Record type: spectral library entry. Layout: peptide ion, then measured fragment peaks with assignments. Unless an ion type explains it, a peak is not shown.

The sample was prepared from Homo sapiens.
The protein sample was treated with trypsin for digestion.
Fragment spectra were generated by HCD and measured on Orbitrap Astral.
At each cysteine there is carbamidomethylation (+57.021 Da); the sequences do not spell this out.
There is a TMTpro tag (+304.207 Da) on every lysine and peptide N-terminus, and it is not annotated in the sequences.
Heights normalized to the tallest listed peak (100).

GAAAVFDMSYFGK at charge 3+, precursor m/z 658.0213
* 120.081 -> 58.40 <Imm-F>
* 136.076 -> 47.49 <Imm-Y>
* 263.102 -> 8.09 <internal-FD>
* 451.321 -> 10.18 <y1>
* 504.312 -> 20.46 <b3>
* 508.340 -> 55.27 <y2>
* 575.346 -> 100.00 <b4>
* 655.407 -> 31.01 <y3>
* 674.415 -> 60.79 <b5>
* 818.477 -> 10.03 <y4>
* 821.484 -> 9.93 <b6>
* 936.505 -> 39.31 <b7>
* 1136.572 -> 17.74 <b9-H2O>
How sure: confident, 99%

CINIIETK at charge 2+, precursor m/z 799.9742
* 305.214 -> 21.38 <intact tag>
* 341.218 -> 11.86 <internal-INI>
* 437.248 -> 11.30 <a1>
* 451.320 -> 33.81 <y1>
* 465.244 -> 90.91 <b1>
* 550.338 -> 26.51 <a2>
* 552.368 -> 33.06 <y2>
* 578.329 -> 26.08 <b2>
* 664.375 -> 10.90 <a3>
* 681.409 -> 40.62 <y3>
* 692.371 -> 100.00 <b3>
* 777.460 -> 12.55 <y4-NH3>
* 794.495 -> 31.48 <y4>
* 805.458 -> 77.07 <b4>
* 907.573 -> 10.40 <y5>
* 918.546 -> 40.86 <b5>
* 1021.613 -> 13.98 <y6>
* 1047.576 -> 44.60 <b6>
How sure: confident, 99%

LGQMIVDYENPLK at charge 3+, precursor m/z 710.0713
* 136.075 -> 70.17 <Imm-Y>
* 183.149 -> 6.89 <internal-PL-CO>
* 211.145 -> 3.94 <internal-PL>
* 215.103 -> 6.24 <internal-VD>
* 244.093 -> 4.27 <internal-EN>
* 251.102 -> 11.93 <internal-DY-CO>
* 279.097 -> 11.01 <internal-DY>
* 293.112 -> 9.09 <internal-YE>
* 305.214 -> 15.05 <intact tag>
* 328.186 -> 4.36 <internal-IVD>
* 331.232 -> 16.10 <y3++>
* 390.303 -> 8.62 <a1>
* 407.156 -> 4.49 <internal-YEN>
* 418.300 -> 18.55 <b1>
* 451.320 -> 74.32 <y1>
* 475.318 -> 11.08 <b2>
* 564.402 -> 28.00 <y2>
* 575.386 -> 5.45 <a3>
* 603.377 -> 92.53 <b3>
* 643.445 -> 4.99 <y3-H2O>
* 661.455 -> 70.02 <y3>
* 734.417 -> 100.00 <b4>
* 775.497 -> 6.90 <y4>
* 819.508 -> 5.83 <a5>
* 847.504 -> 34.55 <b5>
* 946.570 -> 9.84 <b6>
* 1061.598 -> 24.39 <b7>
How sure: confident, 99%